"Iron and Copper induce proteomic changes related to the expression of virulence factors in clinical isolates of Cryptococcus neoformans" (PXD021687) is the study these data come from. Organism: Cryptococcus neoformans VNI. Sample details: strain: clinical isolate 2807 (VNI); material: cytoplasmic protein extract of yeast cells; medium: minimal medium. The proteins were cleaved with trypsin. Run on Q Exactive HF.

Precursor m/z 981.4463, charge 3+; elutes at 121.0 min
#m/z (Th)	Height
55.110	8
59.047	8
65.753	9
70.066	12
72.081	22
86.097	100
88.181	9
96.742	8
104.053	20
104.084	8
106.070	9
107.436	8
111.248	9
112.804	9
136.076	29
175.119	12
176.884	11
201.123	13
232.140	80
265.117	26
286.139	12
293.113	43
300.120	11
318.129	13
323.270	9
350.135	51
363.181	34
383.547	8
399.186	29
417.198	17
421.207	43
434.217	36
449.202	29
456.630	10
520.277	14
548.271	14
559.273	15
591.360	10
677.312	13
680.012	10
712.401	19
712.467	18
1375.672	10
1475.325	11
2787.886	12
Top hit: SETVAAEDVLQDTGAISMISSDC(cam)QAMGR - 90%
Mods: carbamidomethylation on C23
Matched intensity: 45%
Bonds covered: 7 of 27
Protein match: Urease (URE1, O13465)
Interpreted peaks: 72.08 imm V | 86.10 imm L/I | 104.05 imm M | 175.12 y1 | 201.12 int. TV | 232.14 y2 | 300.12 b3-18 | 318.13 b3 | 363.18 y3 | 399.19 b4-18 | 417.20 b4 | 434.22 y4 | 559.27 b6